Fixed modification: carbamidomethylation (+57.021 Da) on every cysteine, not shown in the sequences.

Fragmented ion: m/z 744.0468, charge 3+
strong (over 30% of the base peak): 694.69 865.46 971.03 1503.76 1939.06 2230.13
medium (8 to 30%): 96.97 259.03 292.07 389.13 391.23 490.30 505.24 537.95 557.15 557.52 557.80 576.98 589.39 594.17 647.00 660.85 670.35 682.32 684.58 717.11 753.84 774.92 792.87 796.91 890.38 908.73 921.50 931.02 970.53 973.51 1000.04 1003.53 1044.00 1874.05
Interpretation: MCPLPKPM(ox)QKPGMIDVPFK - 85%
Calculated monoisotopic mass: 2229.1182 Da
Bond coverage: 6 of 18
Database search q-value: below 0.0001
Order not shown by the fragments: M1-C2, L4-K6, P7-K10, P11-D15, P17-K19
Annotated peaks: 391.23 y3+ +PFK | 490.30 y4+ +V | 1003.53 y9+ | 1503.76 y13+ | 921.50 y16++ +LPK | 1939.06 y17+ +P | 292.07 b2+ +MC | 389.13 b3+ +P | 557.80 y10-NH3++ | 682.32 b12-H2O++

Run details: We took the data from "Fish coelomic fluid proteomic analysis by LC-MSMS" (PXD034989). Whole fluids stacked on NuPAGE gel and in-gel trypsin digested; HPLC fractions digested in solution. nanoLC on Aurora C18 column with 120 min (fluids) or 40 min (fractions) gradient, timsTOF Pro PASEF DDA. Proteins were cut into peptides with trypsin. The mass spectrometer was timsTOF Pro.